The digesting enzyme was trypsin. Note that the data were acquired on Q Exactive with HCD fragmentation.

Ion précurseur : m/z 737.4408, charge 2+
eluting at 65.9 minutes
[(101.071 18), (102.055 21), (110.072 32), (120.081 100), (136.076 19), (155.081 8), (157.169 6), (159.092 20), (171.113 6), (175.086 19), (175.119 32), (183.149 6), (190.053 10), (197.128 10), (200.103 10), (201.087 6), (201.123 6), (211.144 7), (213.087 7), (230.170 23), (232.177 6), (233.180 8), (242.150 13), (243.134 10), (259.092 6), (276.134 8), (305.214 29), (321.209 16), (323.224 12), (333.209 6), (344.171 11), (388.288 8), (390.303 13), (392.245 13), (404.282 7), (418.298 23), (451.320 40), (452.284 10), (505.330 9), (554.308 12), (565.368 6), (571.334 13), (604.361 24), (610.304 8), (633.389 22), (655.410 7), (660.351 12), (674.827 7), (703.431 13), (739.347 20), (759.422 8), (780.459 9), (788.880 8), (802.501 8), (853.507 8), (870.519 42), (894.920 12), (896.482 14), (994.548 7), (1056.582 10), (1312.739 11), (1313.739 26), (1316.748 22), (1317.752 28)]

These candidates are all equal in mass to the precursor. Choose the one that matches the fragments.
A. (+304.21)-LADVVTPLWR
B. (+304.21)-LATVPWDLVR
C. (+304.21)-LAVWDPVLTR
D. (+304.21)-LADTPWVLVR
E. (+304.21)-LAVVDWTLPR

A

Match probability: 99%
Fragment matches: 175.12 y1, 571.33 y4, 870.52 y7, 1056.58 y9, 418.30 b1, 604.36 b3, 703.43 b4, 802.50 b5, 344.17 y2-17, 554.31 y4-17, 390.30 a1, 159.09 imm W, 305.21 cleaved tag